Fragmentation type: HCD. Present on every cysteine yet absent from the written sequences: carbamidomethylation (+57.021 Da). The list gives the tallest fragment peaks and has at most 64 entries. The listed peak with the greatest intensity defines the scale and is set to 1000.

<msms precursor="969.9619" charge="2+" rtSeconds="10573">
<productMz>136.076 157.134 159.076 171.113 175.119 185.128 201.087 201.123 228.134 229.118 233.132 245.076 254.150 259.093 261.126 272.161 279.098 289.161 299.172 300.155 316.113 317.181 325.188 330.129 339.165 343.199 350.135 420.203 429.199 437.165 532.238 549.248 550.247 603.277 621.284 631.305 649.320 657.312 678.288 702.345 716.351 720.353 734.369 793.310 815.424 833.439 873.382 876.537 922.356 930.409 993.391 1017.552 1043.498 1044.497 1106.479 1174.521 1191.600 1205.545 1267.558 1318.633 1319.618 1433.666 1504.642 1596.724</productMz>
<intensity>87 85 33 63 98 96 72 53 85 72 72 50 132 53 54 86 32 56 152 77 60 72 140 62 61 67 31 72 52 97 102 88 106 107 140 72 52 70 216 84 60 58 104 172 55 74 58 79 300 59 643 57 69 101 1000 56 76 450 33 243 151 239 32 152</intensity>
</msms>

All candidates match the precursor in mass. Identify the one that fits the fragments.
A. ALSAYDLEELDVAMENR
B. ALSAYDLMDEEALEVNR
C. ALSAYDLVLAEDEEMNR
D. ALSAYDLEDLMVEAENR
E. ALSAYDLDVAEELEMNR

C
In terms of matched b and y ions, the counts are 14 for A, 12 for B, 21 for C, 12 for D and 14 for E.

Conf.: secure, 99%
Fragment annotation:
136.076 immonium Y
157.134 a2+
159.076 SA internal
175.119 y1+
185.128 b2+
201.087 AE internal
201.123 LS internal
229.118 DL internal
245.076 ED internal
254.150 b3-H2O+
259.093 EE internal
272.161 b3+
279.098 YD internal
289.161 y2+
316.113 AED internal
325.188 b4-H2O+
343.199 b4+
350.135 AYD internal
420.203 y3+
429.199 LAED internal
437.165 SAYD internal
549.248 y4+
603.277 y10++
621.284 b6+
678.288 y5+
734.369 b7+
793.310 y6+
815.424 b8-H2O+
833.439 b8+
922.356 y7+
993.391 y8+
1017.552 b10+
1106.479 y9+
1205.545 y10+
1318.633 y11+
1433.666 y12+
1596.724 y13+